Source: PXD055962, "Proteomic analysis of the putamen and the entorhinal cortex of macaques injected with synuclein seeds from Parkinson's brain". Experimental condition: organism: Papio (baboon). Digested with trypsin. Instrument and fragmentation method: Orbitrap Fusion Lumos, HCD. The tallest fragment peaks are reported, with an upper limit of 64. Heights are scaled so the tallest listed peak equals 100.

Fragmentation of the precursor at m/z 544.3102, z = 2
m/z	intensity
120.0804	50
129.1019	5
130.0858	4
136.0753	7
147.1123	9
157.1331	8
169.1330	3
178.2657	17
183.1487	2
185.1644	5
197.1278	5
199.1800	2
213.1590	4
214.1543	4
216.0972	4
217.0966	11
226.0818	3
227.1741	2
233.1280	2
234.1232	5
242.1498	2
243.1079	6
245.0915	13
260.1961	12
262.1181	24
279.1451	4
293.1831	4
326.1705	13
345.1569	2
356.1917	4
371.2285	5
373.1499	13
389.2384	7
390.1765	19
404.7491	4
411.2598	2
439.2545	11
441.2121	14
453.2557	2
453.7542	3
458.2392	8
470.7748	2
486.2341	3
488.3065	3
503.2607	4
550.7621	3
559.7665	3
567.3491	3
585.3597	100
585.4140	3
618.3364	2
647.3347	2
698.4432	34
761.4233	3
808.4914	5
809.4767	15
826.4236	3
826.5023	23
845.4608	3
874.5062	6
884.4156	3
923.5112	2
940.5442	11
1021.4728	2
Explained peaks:
m/z 147.1123: y1+ +K
m/z 260.1961: y2+ +L
m/z 389.2384: y3+ +E
m/z 488.3065: y4+ +V
m/z 585.3597: y5+ +P
m/z 293.1831: y5++
m/z 698.4432: y6+ +L
m/z 826.5023: y7+ +Q
m/z 940.5442: y8+ +N
m/z 470.7748: y8++
m/z 262.1181: b2+ +FN
m/z 390.1765: b3+ +Q
m/z 503.2607: b4+ +L
m/z 129.1019: y1-H2O+
m/z 130.0858: y1-NH3+
m/z 371.2285: y3-H2O+
m/z 567.3491: y5-H2O+
m/z 808.4914: y7-H2O+
m/z 809.4767: y7-NH3+
m/z 404.7491: y7-H2O++
m/z 245.0915: b2-NH3+
m/z 373.1499: b3-NH3+
m/z 486.2341: b4-NH3+
m/z 234.1232: a2+
m/z 169.1330: int PV-CO
m/z 197.1278: int PV
m/z 214.1543: int QL-CO
m/z 242.1498: int QL
m/z 243.1079: int NQ
m/z 326.1705: int PVE
m/z 356.1917: int NQL
m/z 439.2545: int LPVE
m/z 120.0804: imm(F)
Putative IDs:
#1 FNQLPVELK (99%)
Theoretical neutral mass: 1086.6073 Da | From protein: Palmitoyl-protein thioesterase ABHD10, mitochondrial (ABHD10, A0A096MS98) | Order taken from the database: none